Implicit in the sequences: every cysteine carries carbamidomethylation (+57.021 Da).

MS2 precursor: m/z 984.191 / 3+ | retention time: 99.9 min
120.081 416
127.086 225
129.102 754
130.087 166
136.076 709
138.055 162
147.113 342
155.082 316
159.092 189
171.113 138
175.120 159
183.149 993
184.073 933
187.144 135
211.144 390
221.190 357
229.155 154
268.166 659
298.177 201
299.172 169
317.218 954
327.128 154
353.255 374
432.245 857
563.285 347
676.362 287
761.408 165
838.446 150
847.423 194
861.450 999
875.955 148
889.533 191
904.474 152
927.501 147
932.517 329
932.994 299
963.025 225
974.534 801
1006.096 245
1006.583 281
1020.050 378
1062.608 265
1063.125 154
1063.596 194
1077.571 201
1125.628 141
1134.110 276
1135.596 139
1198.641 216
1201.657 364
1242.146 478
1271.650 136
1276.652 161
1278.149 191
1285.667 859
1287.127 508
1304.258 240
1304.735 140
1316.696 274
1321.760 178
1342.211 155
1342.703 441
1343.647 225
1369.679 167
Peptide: LGPLSSELDNPLREIDNIIGQLMN[+0.9840]GLK - confident
Cleavages seen: 19 of 26
Observed mass: 2949.551 Da
Order not shown by the fragments: L1-G2, P11-E14, N17-I18, G20-Q21, G25-L26
Labelled peaks:
y8: 861.450
internal-PL-CO: 183.149
y3: 317.218
y23(2+): 1285.667
y4: 432.245
y9: 974.534
y1-H2O: 129.102
b3: 268.166
y22(2+): 1242.146
y24(2+) 13C: 1342.703
internal-PL: 211.144
y18(2+): 1020.050
y11: 1201.657
y5: 563.285
y1: 147.113
internal-GP: 155.082
y6: 676.362
y20(2+): 1134.110
y12: 1316.696
y17(2+): 963.025
internal-GP-CO: 127.086
y21(2+): 1198.641
internal-PLS: 298.177
y19(2+): 1077.571
internal-IGQ: 299.172
y1-NH3: 130.087
b14(2+): 761.408
y23-H2O(2+): 1276.652
y24(2+): 1342.211
internal-DNP: 327.128
b2: 171.113

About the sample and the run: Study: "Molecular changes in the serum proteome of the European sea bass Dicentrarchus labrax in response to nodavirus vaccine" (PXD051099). Origin (species): Dicentrarchus labrax. Sample conditions: material: blood serum. The proteins underwent trypsin digestion. Instrument for these spectra: Orbitrap Exploris 480.